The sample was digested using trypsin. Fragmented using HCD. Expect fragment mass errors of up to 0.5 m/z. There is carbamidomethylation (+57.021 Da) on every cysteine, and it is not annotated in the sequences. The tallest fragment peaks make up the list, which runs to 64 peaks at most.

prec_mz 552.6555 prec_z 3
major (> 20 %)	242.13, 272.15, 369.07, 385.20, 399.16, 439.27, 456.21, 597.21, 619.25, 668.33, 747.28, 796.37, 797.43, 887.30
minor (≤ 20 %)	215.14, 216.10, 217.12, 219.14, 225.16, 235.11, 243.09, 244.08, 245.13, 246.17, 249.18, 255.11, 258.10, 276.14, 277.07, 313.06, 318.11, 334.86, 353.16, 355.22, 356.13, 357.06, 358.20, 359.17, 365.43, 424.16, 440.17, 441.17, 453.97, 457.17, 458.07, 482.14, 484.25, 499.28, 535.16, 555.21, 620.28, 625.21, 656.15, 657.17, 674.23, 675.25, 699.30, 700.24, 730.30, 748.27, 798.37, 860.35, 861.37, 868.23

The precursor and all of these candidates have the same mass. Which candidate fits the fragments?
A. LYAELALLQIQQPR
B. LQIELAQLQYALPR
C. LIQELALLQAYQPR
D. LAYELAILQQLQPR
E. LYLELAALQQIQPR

Answer: B, LQIELAQLQYALPR.

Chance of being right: 0.99
Peak labels: 272.15 (y2); 385.20 (y3); 456.21 (y4); 619.25 (y5); 747.28 (y6); 860.35 (y7); 242.13 (b2); 355.22 (b3); 484.25 (b4); 597.21 (b5); 668.33 (b6); 796.37 (b7); 399.16 (b7 2+); 255.11 (y2-NH3); 730.30 (y6-NH3); 457.17 (y4 M+1); 620.28 (y5 M+1); 748.27 (y6 M+1); 861.37 (y7 M+1)